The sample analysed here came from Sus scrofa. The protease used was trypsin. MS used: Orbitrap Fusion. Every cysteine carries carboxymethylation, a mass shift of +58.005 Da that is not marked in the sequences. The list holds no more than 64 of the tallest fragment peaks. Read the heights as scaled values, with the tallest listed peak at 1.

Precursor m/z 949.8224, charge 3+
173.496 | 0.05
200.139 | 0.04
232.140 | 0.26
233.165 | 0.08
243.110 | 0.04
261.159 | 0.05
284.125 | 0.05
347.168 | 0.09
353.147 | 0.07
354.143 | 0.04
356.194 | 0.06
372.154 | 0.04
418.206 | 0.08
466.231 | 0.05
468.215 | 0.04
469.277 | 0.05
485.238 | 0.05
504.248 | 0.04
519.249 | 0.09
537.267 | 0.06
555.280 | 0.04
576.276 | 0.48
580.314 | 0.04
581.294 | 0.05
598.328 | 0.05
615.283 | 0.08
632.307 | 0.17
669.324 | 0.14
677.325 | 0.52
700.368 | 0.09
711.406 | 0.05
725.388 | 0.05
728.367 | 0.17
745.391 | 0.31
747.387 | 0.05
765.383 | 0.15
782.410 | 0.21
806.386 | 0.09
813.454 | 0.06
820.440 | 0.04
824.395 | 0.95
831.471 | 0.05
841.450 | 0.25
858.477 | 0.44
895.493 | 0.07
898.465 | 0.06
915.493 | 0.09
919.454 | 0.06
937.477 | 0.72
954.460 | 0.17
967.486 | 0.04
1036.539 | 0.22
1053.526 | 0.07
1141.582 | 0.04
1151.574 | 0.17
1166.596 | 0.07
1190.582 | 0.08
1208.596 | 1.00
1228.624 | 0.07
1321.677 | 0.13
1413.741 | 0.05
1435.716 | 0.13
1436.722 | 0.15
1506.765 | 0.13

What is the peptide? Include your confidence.
LFENQLIGPESIANIGDVLFTGTADGR (99%)

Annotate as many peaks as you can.
- y2, 232.14
- a2, 233.17
- int(NQ), 243.11
- b2, 261.16
- int(GPE), 284.13
- y3, 347.17
- int(ENQ-H2O), 354.14
- int(NQL), 356.19
- int(ENQ), 372.15
- y4, 418.21
- int(NQLI), 469.28
- int(ENQL), 485.24
- b4, 504.25
- y5, 519.25
- y6, 576.28
- b5-NH3, 615.28
- b5, 632.31
- y7, 677.33
- b6-NH3, 728.37
- b6, 745.39
- y8-H2O, 806.39
- y8, 824.40
- b7-NH3, 841.45
- b7, 858.48
- b8-NH3, 898.47
- b8, 915.49
- y9-H2O, 919.45
- y9, 937.48
- y10, 1036.54
- b10, 1141.58
- y11, 1151.57
- y12-H2O, 1190.58
- y12, 1208.60
- b11, 1228.62
- y13, 1321.68
- y14, 1435.72
- y14 iso1, 1436.72
- y15, 1506.77

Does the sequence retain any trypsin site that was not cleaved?
The peptide contains none.

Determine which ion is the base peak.
m/z 1208.596 represents y12, namely the last 12 residues (GDVLFTGTADGR), charge 1+.

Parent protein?
Adipocyte plasma membrane-associated protein (APMAP, A0A287A6K7), residues 300 to 326; it is shared, with other genes numbering 5.

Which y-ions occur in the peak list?
y2, y3, y4, y5, y6, y7, y8, y9, y10, y11, y12, y13, y14 and y15.